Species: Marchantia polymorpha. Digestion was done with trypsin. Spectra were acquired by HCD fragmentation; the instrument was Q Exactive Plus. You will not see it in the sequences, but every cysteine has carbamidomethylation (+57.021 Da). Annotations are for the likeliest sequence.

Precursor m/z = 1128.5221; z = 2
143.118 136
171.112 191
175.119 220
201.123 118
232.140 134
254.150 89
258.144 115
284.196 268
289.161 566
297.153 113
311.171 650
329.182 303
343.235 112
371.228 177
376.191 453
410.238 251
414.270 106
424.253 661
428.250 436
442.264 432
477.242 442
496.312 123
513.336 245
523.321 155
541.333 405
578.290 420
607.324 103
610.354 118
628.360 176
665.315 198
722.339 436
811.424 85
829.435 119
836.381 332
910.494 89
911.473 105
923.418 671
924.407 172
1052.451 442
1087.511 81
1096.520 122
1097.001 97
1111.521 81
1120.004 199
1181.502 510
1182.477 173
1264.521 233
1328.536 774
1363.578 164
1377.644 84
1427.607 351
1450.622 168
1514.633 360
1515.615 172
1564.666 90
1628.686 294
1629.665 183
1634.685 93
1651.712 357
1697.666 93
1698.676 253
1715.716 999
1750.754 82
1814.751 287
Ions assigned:
| m/z | ion |
|---|---|
| 175.119 | y1 |
| 232.140 | y2 |
| 289.161 | y3 |
| 376.191 | y4 |
| 477.242 | y5 |
| 578.290 | y6 |
| 665.315 | y7 |
| 722.339 | y8 |
| 836.381 | y9 |
| 923.418 | y10 |
| 1052.451 | y11 |
| 1181.502 | y12 |
| 1328.536 | y13 |
| 1427.607 | y14 |
| 1514.633 | y15 |
| 1628.686 | y16 |
| 1715.716 | y17 |
| 1814.751 | y18 |
| 171.112 | b2 |
| 284.196 | b3 |
| 371.228 | b4 |
| 442.264 | b5 |
| 541.333 | b6 |
| 628.360 | b7 |
| 829.435 | b9 |
| 1651.712 | y17-CH4SO |
| 1698.676 | y17-NH3 |
| 424.253 | b5-H2O |
| 523.321 | b6-H2O |
| 610.354 | b7-H2O |
| 811.424 | b9-H2O |
| 910.494 | b10-H2O |
| 911.473 | b10-NH3 |
| 143.118 | a2 |
| 343.235 | a4 |
| 414.270 | a5 |
| 513.336 | a6 |
| 1096.520 | precursor-CH4SO^2 |
| 1120.004 | precursor-NH3^2 |
| 201.123 | int(IS) |
| 258.144 | int(SAV) |
Likeliest peptide: GLISAVSNSVM(ox)EESNGSTTSGGR (0.99)
Modified residues: oxidation on M11
Precursor error: -1.7 ppm
Bond coverage: 21 of 22
Observed mass: 2255.030 Da